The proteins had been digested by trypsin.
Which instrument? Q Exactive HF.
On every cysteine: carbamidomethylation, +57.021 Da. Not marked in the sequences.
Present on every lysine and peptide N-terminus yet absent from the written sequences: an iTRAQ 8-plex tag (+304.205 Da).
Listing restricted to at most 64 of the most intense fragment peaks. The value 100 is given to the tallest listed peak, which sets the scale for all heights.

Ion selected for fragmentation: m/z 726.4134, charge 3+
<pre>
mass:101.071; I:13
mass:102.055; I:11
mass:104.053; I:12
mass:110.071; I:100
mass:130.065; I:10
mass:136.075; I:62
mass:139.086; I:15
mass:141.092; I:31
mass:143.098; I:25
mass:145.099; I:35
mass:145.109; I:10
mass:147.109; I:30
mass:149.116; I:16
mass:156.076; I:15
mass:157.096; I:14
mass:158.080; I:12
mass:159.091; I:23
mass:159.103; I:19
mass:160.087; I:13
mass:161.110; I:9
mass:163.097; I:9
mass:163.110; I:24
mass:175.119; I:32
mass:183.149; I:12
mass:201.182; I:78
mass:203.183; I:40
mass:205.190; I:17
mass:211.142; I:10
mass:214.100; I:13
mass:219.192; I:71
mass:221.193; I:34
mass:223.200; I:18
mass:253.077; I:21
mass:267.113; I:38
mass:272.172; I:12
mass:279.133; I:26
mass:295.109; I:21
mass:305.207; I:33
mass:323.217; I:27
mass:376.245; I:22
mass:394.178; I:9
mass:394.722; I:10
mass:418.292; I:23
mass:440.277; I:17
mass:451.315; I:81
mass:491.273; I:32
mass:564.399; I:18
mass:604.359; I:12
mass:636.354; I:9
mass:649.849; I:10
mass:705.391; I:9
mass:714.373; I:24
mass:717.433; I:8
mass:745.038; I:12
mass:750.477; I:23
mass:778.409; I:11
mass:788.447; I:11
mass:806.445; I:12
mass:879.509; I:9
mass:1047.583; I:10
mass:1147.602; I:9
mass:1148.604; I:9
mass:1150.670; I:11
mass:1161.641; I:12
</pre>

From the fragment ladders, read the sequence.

The 3+ precursor ion, m/z 726.4134, has neutral mass 2176.218 Da.

y series (read from the C-terminus; start 19.018, water plus a proton):
y1 451.315: +432.297 = K(+304.21)
y2 564.399: +113.084 = L/I
y3 750.477: +186.078 = W
y4 879.509: +129.032 = E
Going from the last y ion to the whole peptide (MH+): 1297.72 = a gap (residues unknown)

In the b series, reading runs from the N-terminus and begins at a proton (1.007):
b1 376.245: +375.238 = A with the terminal +304.21
b2 491.273: +115.028 = D
b3 604.359: +113.086 = L/I
b4 705.391: +101.032 = T
b5 806.445: +101.054 = T
b7 1047.583: +241.138 = a gap (could be L/I + Q, in either order)
b8 1161.641: +114.058 = N

Across the two ladders, b 1161.641 to the complement of y 879.509: 137.08 = H

These singly charged ions give only part of the sequence: ADLTT[gap 241.138]NHEWLK. Mass does not tell L from I, so L stands for either.

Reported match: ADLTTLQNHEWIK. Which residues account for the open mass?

241.138: LQ, 241.143 by calculation
The whole peptide comes to 2176.210 Da, against 2176.218 measured.

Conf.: 0.99
Peak assignments: 101.071 imm(Q) | 102.055 imm(E) | 110.071 imm(H) | 159.091 imm(W) | 376.245 b1 | 451.315 y1 | 491.273 b2 | 564.399 y2 | 604.359 b3 | 649.849 b9++ | 705.391 b4 | 714.373 b10++ | 750.477 y3 | 778.409 y10-H2O++ | 788.447 b5-H2O | 806.445 b5 | 879.509 y4 | 1047.583 b7 | 1161.641 b8